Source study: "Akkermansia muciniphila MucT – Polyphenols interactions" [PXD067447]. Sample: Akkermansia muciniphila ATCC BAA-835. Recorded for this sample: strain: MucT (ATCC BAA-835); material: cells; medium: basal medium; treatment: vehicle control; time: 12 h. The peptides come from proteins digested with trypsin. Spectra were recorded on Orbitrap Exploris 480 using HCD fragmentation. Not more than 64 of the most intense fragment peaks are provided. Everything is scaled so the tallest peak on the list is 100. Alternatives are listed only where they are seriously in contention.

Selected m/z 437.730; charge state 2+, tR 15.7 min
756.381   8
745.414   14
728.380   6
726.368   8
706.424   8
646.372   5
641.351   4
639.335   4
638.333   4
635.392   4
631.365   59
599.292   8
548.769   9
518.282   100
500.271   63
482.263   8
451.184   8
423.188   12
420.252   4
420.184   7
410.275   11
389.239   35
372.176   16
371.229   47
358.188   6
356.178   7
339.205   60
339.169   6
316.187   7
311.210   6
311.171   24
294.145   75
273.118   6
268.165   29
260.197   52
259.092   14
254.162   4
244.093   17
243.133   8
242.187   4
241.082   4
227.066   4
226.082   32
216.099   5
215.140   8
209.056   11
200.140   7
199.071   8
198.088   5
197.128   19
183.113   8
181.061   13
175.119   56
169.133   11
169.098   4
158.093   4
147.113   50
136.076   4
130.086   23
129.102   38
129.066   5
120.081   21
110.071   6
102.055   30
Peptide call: ENIEELK (0.99)
Mods: none
Molecular formula: C37H63N9O15
Calculated mass: 873.4444 Da
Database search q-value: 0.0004
Source protein: Pyruvate flavodoxin/ferredoxin oxidoreductase domain protein (Amuc_0799, B2UQ98)
Location: 945-951
Taxon: Akkermansia muciniphila
Measured neutral mass: 873.445 Da
Residues the ladder does not order: none
Fragment ions:
756.381   8 (n/a)
745.414   14 (y6)
728.380   6 (y6-NH3)
726.368   8 (n/a)
706.424   8 (n/a)
646.372   5 (n/a)
641.351   4 (n/a)
639.335   4 (n/a)
638.333   4 (n/a)
635.392   4 (n/a)
631.365   59 (y5)
599.292   8 (n/a)
548.769   9 (n/a)
518.282   100 (y4)
500.271   63 (y4-H2O)
482.263   8 (n/a)
451.184   8 (n/a)
423.188   12 (n/a)
420.252   4 (n/a)
420.184   7 (n/a)
410.275   11 (n/a)
389.239   35 (y3)
372.176   16 (int. IEE)
371.229   47 (y3-H2O)
358.188   6 (n/a)
356.178   7 (n/a)
339.205   60 (n/a)
339.169   6 (b3-H2O)
316.187   7 (y5++)
311.210   6 (n/a)
311.171   24 (n/a)
294.145   75 (n/a)
273.118   6 (n/a)
268.165   29 (n/a)
260.197   52 (y2)
259.092   14 (int. EE)
254.162   4 (n/a)
244.093   17 (b2)
243.133   8 (int. IE)
242.187   4 (y2-H2O)
241.082   4 (int. EE-H2O)
227.066   4 (b2-NH3)
226.082   32 (b2-H2O)
216.099   5 (a2)
215.140   8 (int. IE-CO)
209.056   11 (n/a)
200.140   7 (n/a)
199.071   8 (n/a)
198.088   5 (n/a)
197.128   19 (n/a)
183.113   8 (n/a)
181.061   13 (n/a)
175.119   56 (n/a)
169.133   11 (n/a)
169.098   4 (n/a)
158.093   4 (n/a)
147.113   50 (y1)
136.076   4 (n/a)
130.086   23 (y1-NH3)
129.102   38 (y1-H2O)
129.066   5 (n/a)
120.081   21 (n/a)
110.071   6 (n/a)
102.055   30 (a1)